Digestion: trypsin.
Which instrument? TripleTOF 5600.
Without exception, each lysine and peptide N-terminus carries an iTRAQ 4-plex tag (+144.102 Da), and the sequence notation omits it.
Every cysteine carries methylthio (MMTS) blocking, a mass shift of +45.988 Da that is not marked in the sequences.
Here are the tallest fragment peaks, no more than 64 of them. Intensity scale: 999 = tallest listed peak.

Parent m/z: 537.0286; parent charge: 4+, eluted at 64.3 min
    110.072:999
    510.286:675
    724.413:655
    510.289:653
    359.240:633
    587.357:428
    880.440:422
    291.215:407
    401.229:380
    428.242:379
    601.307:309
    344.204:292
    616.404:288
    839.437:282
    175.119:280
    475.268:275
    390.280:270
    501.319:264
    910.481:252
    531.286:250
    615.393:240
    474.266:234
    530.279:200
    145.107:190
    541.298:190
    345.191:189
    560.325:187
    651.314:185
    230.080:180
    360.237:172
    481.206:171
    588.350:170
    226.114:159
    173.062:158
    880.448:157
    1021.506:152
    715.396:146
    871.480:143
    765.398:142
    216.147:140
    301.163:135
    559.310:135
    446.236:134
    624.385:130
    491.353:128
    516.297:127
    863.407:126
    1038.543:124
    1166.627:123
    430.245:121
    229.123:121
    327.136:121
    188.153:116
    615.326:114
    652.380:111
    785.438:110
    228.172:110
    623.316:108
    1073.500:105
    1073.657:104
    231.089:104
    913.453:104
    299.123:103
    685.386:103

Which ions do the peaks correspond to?
y1 +R at 175.119, y3 +AL at 359.240, y4 +D at 474.266, y5 +L at 587.357, y6 +H at 724.413, y7 +D at 839.437, y8 +A at 910.481, y9 +Q at 1038.543, y16³⁺ at 601.307, b1 +A at 216.147, b2 +Q at 344.204, b3 +G at 401.229, b6 +HLN at 765.398, b7 +D at 880.440, y4-NH3²⁺ at 229.123, y9-NH3 at 1021.506, b7-NH3 at 863.407, a1 at 188.153, DHLD internal at 481.206, immonium H at 110.072

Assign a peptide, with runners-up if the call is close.
AQGHLNDVQQADHLDALR
Confidence in the match: almost certain

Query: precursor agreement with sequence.
By calculation the m/z is 537.0284, which means an error of +0.4 ppm.